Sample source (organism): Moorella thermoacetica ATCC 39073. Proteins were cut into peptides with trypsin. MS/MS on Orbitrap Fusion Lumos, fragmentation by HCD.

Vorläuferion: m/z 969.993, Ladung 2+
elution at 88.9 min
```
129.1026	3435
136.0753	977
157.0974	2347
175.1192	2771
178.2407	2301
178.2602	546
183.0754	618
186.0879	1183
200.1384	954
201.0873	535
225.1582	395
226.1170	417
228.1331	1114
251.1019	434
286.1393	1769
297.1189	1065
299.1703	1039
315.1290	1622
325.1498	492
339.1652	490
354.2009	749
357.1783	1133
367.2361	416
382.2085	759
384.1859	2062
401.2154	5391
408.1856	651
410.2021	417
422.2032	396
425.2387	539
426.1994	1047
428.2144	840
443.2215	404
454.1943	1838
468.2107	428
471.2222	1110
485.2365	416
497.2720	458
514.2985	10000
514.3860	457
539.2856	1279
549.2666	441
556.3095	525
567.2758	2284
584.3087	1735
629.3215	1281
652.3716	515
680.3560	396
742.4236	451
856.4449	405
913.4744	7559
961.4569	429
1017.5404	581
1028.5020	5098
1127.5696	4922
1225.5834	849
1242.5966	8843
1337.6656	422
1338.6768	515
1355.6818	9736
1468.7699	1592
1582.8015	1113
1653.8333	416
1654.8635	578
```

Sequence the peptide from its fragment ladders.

A neutral mass of 1937.971 Da follows from the precursor at m/z 969.993 with charge 2+.

y-ion series, C-terminus onward, starting at 19.018 (water plus a proton):
y1 175.1192: +156.1014 = R
y3 401.2154: +226.0962 = tentatively E + P, order unknown
y4 514.2985: +113.0831 = L/I
y5 629.3215: +115.0230 = D
y6 742.4236: +113.1021 = L/I
y8 913.4744: +171.0508 = tentatively G + N, order unknown
y9 1028.5020: +115.0276 = D
y10 1127.5696: +99.0676 = V
y11 1242.5966: +115.0270 = D
y12 1355.6818: +113.0852 = L/I
y13 1468.7699: +113.0881 = L/I
y14 1582.8015: +114.0316 = N
y15 1653.8333: +71.0318 = A
End of the y ladder to MH+: 285.15 = tentatively E + R, or V + W, order unknown

b ions read from the N-terminal end; the starting point is a proton (1.007):
b 157.0974: +156.0901 = tentatively R, or G + V, order unknown
b 286.1393: +129.0419 = E
b 357.1783: +71.0390 = A
b 471.2222: +114.0439 = N
b 584.3087: +113.0865 = L/I

These singly charged ions give only part of the sequence: [156.0901]EANLLDVD[171.0508]LDL[226.0962]R. Read L as L or I.

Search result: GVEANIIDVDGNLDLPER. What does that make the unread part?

156.0901: GV, 156.090 by calculation
171.0508: GN, 171.064 by calculation
226.0962: PE, 226.095 by calculation
The whole peptide comes to 1937.969 Da, against 1937.971 measured.

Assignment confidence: 0.99
Labelled peaks: 129.1026 a(2); 157.0974 b(2); 175.1192 y(1); 183.0754 EA-H2O internal; 186.0879 AN internal; 200.1384 NI-CO internal; 201.0873 EA internal; 228.1331 NI internal; 286.1393 b(3); 297.1189 EAN-H2O internal; 299.1703 ANI internal; 315.1290 EAN internal; 339.1652 b(4)-H2O; 357.1783 b(4); 384.1859 y(3)-NH3; 401.2154 y(3); 428.2144 EANI internal; 454.1943 b(5)-NH3; 471.2222 b(5); 497.2720 y(4)-NH3; 514.2985 y(4); 556.3095 a(6); 567.2758 b(6)-NH3; 584.3087 b(6); 629.3215 y(5); 680.3560 b(7)-NH3; 742.4236 y(6); 856.4449 y(7); 913.4744 y(8); 1028.5020 y(9); 1127.5696 y(10); 1225.5834 y(11)-NH3; 1242.5966 y(11); 1337.6656 y(12)-H2O; 1338.6768 y(12)-NH3; 1355.6818 y(12); 1468.7699 y(13); 1582.8015 y(14); 1653.8333 y(15)